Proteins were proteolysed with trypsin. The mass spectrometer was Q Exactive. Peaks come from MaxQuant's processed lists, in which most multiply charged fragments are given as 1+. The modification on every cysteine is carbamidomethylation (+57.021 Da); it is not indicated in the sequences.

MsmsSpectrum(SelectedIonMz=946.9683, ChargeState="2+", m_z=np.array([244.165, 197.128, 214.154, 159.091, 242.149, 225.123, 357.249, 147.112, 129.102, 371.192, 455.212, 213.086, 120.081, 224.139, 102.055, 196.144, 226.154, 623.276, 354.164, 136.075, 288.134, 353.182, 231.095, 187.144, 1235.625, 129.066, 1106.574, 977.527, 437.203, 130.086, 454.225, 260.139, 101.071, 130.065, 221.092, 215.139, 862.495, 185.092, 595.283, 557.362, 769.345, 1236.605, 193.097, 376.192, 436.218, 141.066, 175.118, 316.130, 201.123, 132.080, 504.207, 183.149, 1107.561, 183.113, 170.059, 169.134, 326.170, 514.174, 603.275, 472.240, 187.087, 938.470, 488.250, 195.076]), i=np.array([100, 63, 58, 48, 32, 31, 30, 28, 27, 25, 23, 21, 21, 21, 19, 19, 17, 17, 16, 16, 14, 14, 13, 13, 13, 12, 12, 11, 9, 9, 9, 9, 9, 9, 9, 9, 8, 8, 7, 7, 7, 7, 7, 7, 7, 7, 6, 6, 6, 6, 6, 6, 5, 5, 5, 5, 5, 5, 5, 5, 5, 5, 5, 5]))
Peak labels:
147.112  y1
244.165  y2
357.249  y3
557.362  y5
862.495  y8
977.527  y9
1106.574  y10
242.149  b2
371.192  b3
472.240  b4
129.102  y1-18
130.086  y1-17
226.154  y2-18
224.139  b2-18
225.123  b2-17
353.182  b3-18
354.164  b3-17
454.225  b4-18
455.212  b4-17
769.345  b6-18
101.071  a1
214.154  a2
183.113  internal TV-18
201.123  internal TV
213.086  internal ET-18
231.095  internal ET
260.139  internal TW-28
288.134  internal TW
316.130  internal WE
102.055  imm. E
120.081  imm. F
159.091  imm. W
Likeliest peptide: QLETWEEDGTFTVLPK - secure